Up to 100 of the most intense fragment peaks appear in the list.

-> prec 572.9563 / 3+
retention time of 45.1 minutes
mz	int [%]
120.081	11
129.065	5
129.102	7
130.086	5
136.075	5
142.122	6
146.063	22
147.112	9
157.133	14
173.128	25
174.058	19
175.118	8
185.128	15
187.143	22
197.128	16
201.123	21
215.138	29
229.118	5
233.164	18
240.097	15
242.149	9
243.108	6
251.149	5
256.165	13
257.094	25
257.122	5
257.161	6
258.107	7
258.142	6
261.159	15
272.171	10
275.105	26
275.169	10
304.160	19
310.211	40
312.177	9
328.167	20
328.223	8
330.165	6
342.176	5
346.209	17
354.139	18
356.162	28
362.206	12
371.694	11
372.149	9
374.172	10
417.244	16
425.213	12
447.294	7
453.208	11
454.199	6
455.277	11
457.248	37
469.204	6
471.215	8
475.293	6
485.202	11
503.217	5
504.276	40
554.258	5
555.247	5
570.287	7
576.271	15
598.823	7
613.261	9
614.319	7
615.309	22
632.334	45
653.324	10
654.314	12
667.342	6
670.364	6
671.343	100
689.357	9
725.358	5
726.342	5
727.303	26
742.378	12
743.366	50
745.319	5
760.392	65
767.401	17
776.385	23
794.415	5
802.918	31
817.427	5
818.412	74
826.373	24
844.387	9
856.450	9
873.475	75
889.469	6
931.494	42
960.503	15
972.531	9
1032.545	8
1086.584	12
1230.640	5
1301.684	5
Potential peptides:
* [+42.0106]-MTVEQNVLQQSAAQK | very strong, 99%
Modified residues: acetylation on the N-terminus | Theoretical neutral mass: 1715.8512 Da | Cleavages seen: 14 of 14 | Source protein: Ubiquitin carboxyl-terminal hydrolase 25 (USP25, Q9UHP3) | Position in protein: 1-15 | Protein's organism: Homo sapiens | Neutral mass: 1715.847 Da
Ions assigned:
129.102,y1-18
130.086,y1-17
146.063,a1
147.112,y1
174.058,b1
257.094,b2-18
257.161,y2-18
258.142,y2-17
275.105,b2
275.169,y2
330.165,int(TVE)
342.176,int(QNV)
346.209,y3
354.139,int(EQN-18)
356.162,b3-18
371.694,y7-18^2+
372.149,int(EQN)
374.172,b3
417.244,y4
471.215,int(VEQN)
485.202,b4-18
503.217,b4
504.276,y5
598.823,y11-18^2+
613.261,b5-18
614.319,y6-18
615.309,y6-17
632.334,y6
727.303,b6-18
742.378,y7-18
743.366,y7-17
745.319,b6
760.392,y7
826.373,b7-18
844.387,b7
856.450,y8-17
873.475,y8
1086.584,y10
Another precursor seems to contribute: AIALSLAESNR (2+), giving y1 175.118, b2 185.128, b3 256.165, y5 576.271, y6 689.357, y7 776.385, y8 889.469, y9 960.503

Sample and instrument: Organism: Homo sapiens. Digest: trypsin. Fragment ions were generated by HCD.